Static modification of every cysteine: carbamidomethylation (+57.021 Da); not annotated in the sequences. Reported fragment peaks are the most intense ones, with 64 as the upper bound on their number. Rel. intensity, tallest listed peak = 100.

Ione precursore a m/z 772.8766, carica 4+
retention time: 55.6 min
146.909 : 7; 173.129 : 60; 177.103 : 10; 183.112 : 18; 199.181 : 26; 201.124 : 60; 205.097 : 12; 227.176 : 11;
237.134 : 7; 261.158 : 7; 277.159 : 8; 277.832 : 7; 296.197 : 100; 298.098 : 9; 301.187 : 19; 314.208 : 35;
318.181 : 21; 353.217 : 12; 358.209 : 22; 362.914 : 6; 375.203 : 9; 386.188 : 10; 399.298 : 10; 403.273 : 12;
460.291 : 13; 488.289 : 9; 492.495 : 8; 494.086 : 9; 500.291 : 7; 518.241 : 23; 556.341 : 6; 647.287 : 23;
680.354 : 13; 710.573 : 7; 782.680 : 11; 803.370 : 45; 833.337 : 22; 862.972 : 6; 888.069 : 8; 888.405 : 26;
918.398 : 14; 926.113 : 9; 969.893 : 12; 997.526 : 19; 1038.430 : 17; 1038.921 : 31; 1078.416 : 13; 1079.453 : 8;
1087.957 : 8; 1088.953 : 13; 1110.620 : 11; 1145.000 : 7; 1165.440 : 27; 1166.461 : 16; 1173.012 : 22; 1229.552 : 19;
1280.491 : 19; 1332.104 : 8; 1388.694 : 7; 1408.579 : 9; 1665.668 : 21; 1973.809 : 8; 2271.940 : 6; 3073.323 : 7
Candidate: ISLLGFLGLVHCLPCKDSCDGVECGPGK (99%)
Modified residues: only the fixed ones
Formula: C132H214N36O41S4
Share of listed intensity explained: 68%
Bonds covered: 17 of 27
Order not fixed by the main ion series: I1-S2, G5-F6, G8-L9, C12-L13, P14-C15, D17-C19, G21-V22, P26-K28
Marked peaks:
296.197: b3-H2O
201.124: b2
173.129: a2
803.370: y8
314.208: b3
199.181: internal LL-CO
518.241: y5
647.287: y6
833.337: y15++
358.209: y4
1173.012: y21++
318.181: internal LGF
1665.668: y15
1229.552: y22++
1280.491: y12
301.187: y3
997.526: b18-NH3++
183.112: b2-H2O
1038.430: y18++
918.398: y9
969.893: y17++
205.097: internal GF
227.176: internal LL
386.188: internal PCK
177.103: internal GF-CO
298.098: internal HC
375.203: internal GFLG
1408.579: y13
1079.453: y19-NH3++
888.069: y24+++
1087.957: y19++
237.134: internal VH
261.158: internal FL

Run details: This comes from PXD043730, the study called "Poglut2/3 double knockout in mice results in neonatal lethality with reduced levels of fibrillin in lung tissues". The sample was prepared from Mus musculus. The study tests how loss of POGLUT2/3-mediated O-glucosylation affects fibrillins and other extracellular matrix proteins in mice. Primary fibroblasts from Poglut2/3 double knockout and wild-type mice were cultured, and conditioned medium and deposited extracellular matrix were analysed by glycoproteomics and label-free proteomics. Peptides were generated by digestion with trypsin. Fragment spectra were generated by HCD and measured on Q Exactive.